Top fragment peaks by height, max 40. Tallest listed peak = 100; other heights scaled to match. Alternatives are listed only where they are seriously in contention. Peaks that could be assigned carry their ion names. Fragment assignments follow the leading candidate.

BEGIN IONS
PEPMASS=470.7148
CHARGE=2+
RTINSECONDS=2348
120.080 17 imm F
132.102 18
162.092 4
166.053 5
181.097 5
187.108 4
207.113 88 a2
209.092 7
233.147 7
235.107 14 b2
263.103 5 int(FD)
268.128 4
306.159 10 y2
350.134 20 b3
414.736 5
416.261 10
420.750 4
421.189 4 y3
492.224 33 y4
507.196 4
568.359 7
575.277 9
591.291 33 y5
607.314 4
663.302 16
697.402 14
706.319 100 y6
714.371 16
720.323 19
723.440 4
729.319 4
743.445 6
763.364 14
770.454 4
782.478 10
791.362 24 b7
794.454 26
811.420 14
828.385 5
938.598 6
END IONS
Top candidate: SFDVADRM
Chance of being right: 99%
Molecular formula: C39H61N11O14S; Theoretical neutral mass: 939.4120 Da; Bond coverage: 6 of 7; Taxon: Homo sapiens; Measured neutral mass: 939.415 Da; Order not shown by the fragments: S1-F2

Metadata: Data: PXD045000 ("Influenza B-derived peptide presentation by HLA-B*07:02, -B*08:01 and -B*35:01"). Derived from Homo sapiens. Keep in mind that nobody digested this sample with a protease before measuring it. Acquisition instrument: Q Exactive.